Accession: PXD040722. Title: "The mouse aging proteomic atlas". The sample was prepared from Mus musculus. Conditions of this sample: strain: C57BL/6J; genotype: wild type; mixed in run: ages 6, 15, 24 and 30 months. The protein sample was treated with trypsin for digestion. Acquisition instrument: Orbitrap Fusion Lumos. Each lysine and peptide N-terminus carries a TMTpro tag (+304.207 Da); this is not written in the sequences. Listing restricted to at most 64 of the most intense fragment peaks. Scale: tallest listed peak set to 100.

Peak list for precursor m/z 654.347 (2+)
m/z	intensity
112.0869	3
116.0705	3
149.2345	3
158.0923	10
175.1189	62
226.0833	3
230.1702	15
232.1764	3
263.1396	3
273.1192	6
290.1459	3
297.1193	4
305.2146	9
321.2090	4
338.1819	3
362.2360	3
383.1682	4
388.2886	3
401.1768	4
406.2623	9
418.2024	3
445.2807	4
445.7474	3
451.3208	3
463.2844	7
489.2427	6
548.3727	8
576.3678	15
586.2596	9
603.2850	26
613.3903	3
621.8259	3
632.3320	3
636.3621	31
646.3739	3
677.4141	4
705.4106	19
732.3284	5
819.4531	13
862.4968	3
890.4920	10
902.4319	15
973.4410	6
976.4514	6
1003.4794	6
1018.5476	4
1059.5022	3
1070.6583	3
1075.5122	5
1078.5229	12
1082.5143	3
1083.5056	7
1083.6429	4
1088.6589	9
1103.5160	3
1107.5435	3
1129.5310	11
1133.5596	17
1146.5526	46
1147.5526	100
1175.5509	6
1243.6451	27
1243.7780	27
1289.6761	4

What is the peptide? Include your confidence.
  TGLENAQDR - 0.99

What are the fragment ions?
112.0869 = imm R-NH3, 158.0923 = y1-NH3+, 175.1189 = y1+, 273.1192 = y2-NH3+, 290.1459 = y2+, 305.2146 = intact tag, 401.1768 = y3-NH3+, 406.2623 = b1+, 418.2024 = y3+, 463.2844 = b2+, 489.2427 = y4+, 548.3727 = a3+, 576.3678 = b3+, 586.2596 = y5-NH3+, 603.2850 = y5+, 677.4141 = a4+, 705.4106 = b4+, 732.3284 = y6+, 819.4531 = b5+, 862.4968 = a6+, 890.4920 = b6+, 902.4319 = y8+, 1018.5476 = b7+

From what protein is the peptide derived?
E3 SUMO-protein ligase RanBP2 (Ranbp2, Q9ERU9), residues 1394 to 1402.

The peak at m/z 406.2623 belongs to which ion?
m/z 406.2623 is labelled b1+, which refers to the first residue (T), charge 1+.

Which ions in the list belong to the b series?
b1, b2, b3, b4, b5, b6 and b7.